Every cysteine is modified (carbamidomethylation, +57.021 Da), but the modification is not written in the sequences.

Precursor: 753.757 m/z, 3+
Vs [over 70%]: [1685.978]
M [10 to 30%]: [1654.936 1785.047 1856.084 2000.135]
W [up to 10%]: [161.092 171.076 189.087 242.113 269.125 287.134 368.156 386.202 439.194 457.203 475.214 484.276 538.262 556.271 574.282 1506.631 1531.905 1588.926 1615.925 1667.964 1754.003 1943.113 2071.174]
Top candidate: unidentified
Measured neutral mass: 2258.249 Da

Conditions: Derived from Nicotiana benthamiana. Conditions of this sample: material: leaf nuclear fractions and isolated Cajal bodies; extract: fluorescence-activated sorted nuclei and particles, crosslink reversed; method: label-free, Orbitrap Exploris 480, top20 HCD; pooled peak list. The protease used was trypsin. Peaks come from MaxQuant's processed lists, in which most multiply charged fragments are given as 1+.